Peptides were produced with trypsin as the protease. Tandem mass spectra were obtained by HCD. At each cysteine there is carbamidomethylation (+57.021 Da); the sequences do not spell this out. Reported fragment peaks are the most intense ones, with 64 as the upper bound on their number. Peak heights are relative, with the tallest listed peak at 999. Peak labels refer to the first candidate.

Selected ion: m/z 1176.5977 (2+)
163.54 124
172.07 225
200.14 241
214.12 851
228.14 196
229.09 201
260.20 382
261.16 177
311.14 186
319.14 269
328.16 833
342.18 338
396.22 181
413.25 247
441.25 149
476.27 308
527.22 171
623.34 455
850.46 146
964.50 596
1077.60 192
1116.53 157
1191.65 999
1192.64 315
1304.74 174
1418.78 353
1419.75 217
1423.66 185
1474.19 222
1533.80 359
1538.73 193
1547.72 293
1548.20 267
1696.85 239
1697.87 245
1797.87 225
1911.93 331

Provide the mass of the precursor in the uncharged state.
That works out to 2351.181 Da: (m/z − 1.00728) × 2.

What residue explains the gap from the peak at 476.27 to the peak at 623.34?
The difference is 147.07, which corresponds to phenylalanine (F), residue mass 147.07.

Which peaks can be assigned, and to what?
200.14: NI-CO internal
214.12: b2
228.14: NI internal
229.09: NN internal
260.20: y2
261.16: IF internal
311.14: b3-NH3
328.16: b3
342.18: NNI internal
413.25: a4
441.25: b4
476.27: y4
623.34: y5
850.46: y7
964.50: y8
1077.60: y9
1191.65: y10
1304.74: y11
1418.78: y12
1533.80: y13
1696.85: y14
1797.87: y15
1911.93: y16

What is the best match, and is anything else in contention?
VNNINTYDNININNIFTDIK
Confidence: confident

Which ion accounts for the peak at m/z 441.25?
Identity of m/z 441.25: b4 - the first 4 residues (VNNI), charge 1+.